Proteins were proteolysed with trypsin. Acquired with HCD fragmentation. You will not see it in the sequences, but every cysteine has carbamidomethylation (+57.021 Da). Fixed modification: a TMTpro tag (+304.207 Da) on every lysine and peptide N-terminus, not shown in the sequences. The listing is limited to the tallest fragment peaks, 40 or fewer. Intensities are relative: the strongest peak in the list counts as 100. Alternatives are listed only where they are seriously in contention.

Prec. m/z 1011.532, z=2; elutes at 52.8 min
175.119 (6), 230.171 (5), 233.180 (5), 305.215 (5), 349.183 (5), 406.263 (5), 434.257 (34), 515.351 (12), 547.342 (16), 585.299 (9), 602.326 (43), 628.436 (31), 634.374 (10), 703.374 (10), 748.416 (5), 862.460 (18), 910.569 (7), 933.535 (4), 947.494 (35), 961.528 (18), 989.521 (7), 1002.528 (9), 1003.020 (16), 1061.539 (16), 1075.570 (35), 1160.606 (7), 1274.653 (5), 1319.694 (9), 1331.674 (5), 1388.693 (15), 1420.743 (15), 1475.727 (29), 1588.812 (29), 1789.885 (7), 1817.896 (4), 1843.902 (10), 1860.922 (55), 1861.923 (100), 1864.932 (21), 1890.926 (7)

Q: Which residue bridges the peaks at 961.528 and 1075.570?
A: Observed difference: 114.042. Matching residue: asparagine (N). Residue mass: 114.043.

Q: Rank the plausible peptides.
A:
#1 EISGGNVNPFTPGVSSR (near certain)

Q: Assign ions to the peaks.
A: y1 175.119, y3 349.183, y6 602.326, y7 703.374, y9 947.494, y10 1061.539, y11 1160.606, y12 1274.653, y13 1331.674, y14 1388.693, y15 1475.727, y16 1588.812, b1 434.257, b2 547.342, b3 634.374, b5 748.416, b6 862.460, b7 961.528, b8 1075.570, b10 1319.694, b11 1420.743, y6-17 585.299, a1 406.263, a7 933.535, parent-18^2 1002.528, parent-17^2 1003.020, cleaved tag 305.215